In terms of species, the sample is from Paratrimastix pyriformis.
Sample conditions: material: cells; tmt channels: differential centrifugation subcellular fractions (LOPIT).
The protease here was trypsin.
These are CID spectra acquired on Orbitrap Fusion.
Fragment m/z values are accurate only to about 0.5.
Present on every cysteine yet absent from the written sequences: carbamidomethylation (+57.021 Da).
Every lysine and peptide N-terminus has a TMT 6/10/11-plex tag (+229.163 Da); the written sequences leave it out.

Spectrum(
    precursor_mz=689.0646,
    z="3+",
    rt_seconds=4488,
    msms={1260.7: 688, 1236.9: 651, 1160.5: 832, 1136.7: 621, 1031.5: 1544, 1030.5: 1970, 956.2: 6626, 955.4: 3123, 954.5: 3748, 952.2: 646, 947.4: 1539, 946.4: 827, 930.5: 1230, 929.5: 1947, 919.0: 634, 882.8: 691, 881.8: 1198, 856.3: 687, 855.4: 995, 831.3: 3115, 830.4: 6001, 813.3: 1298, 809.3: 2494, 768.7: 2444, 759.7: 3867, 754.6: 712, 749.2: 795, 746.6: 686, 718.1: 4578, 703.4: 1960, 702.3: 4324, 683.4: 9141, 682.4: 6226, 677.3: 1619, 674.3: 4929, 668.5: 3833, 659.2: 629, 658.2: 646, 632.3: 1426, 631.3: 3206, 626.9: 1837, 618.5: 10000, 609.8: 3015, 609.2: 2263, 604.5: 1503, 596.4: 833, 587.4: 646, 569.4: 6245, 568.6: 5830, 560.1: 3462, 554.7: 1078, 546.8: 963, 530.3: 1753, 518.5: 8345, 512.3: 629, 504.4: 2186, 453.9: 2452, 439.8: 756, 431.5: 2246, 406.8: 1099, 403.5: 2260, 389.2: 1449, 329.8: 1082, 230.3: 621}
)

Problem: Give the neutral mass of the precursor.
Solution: 2064.172 Da, calculated as (m/z − 1.00728) × 3.

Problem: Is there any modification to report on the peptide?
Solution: Modifications to report: none.

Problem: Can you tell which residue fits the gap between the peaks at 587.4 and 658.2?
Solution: It works out to 70.8, which fits alanine (A) (residue mass 71.0).

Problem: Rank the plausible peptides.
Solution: KAFTETVQATVQQR - very strong, 99%

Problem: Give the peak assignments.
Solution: 530.3 y4, 631.3 y5, 702.3 y6, 830.4 y7, 929.5 y8, 1030.5 y9, 1260.7 y11, 587.4 b1, 658.2 b2, 329.8 b2^2, 403.5 b3^2, 453.9 b4^2, 518.5 b5^2, 1136.7 b6, 568.6 b6^2, 618.5 b7^2, 682.4 b8^2, 718.1 b9^2, 768.7 b10^2, 881.8 b12^2, 946.4 b13^2, 512.3 y4-H2O, 406.8 y7-H2O^2, 683.4 parent-H2O^3, 632.3 y5 13C, 703.4 y6 13C, 831.3 y7 13C, 930.5 y8 13C, 1031.5 y9 13C

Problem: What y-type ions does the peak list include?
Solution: y4, y5, y6, y7, y8, y9 and y11.